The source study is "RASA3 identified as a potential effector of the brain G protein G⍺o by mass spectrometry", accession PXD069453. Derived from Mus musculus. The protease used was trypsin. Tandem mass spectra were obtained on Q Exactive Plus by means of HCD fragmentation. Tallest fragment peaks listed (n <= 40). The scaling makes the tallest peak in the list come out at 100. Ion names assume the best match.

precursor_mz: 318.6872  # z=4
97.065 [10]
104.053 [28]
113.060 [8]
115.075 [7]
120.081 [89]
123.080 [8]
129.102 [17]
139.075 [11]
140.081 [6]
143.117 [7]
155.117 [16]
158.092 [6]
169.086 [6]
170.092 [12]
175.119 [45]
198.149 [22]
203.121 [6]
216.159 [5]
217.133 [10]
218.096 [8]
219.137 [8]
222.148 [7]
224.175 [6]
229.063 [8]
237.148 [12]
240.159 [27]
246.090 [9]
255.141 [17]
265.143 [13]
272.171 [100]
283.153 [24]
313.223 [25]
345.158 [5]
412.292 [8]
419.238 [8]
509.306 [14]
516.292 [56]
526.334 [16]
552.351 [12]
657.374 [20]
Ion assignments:
175.119 → y1 +R
272.171 → y2 +P
419.238 → y3 +F
516.292 → y4 +P
313.223 → b3 +KLA
412.292 → b4 +V
526.334 → b5 +N
657.374 → b6 +M
158.092 → y1-NH3
255.141 → y2-NH3
224.175 → b2-H2O
509.306 → b5-NH3
218.096 → internal NM-CO
246.090 → internal NM
345.158 → internal VNM
104.053 → M immonium
120.081 → F immonium
Possible identities:
1) KLAVNMVPFPR (prob. 99%)
Calculated mass: 1270.7220 Da
Bond coverage: 8 of 10
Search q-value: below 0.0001
Order not shown by the fragments: K1-A3